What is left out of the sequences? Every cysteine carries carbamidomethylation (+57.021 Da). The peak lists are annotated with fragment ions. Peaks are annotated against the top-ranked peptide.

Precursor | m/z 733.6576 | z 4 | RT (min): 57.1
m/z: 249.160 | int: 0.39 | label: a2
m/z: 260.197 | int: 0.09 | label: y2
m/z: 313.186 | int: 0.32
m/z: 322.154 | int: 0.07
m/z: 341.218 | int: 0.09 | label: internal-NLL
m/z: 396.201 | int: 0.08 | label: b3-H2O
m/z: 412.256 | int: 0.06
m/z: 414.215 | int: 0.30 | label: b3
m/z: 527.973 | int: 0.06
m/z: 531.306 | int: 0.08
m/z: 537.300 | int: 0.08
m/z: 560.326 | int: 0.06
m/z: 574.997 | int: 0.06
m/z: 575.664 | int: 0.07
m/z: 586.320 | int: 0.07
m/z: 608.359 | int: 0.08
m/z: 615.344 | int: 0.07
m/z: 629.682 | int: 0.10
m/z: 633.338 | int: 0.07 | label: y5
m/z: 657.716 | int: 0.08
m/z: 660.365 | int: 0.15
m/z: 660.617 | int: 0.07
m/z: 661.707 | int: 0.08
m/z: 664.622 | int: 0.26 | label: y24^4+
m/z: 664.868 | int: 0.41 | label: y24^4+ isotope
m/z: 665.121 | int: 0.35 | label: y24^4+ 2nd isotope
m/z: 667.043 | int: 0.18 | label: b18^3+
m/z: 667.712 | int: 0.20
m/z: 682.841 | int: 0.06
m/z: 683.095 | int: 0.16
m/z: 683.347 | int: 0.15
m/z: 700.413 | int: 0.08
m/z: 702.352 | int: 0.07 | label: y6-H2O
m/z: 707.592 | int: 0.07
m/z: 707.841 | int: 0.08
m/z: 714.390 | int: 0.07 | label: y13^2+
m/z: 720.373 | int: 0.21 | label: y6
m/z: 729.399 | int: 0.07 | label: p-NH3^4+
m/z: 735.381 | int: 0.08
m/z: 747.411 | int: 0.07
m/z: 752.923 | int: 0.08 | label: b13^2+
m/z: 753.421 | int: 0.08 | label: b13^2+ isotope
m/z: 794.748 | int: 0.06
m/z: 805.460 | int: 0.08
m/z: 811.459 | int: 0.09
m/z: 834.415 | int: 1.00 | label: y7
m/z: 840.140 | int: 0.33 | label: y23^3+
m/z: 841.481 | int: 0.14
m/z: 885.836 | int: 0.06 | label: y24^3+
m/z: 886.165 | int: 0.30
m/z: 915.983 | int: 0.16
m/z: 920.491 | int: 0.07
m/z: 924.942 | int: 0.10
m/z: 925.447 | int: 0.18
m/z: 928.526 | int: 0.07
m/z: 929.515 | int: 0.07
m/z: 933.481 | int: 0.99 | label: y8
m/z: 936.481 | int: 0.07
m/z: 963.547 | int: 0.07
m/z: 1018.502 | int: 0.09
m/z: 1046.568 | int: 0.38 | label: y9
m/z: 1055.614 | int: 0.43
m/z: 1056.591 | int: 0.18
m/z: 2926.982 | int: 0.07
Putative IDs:
  YLHSAGILHRDIKPGNLLVNSNCVLK [0.90]
Precursor mass error: +3.4 ppm; Explained intensity: 54%; Taxon: Homo sapiens; Stretches of unproven order: Y1-L2, S4-K13, P14-L17, N22-V24, L25-K26

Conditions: Sample species: Homo sapiens. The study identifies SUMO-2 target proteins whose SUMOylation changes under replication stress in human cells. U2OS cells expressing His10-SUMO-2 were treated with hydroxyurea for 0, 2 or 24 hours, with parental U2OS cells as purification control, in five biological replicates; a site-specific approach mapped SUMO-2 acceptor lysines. The protease used was trypsin. Acquired with HCD fragmentation.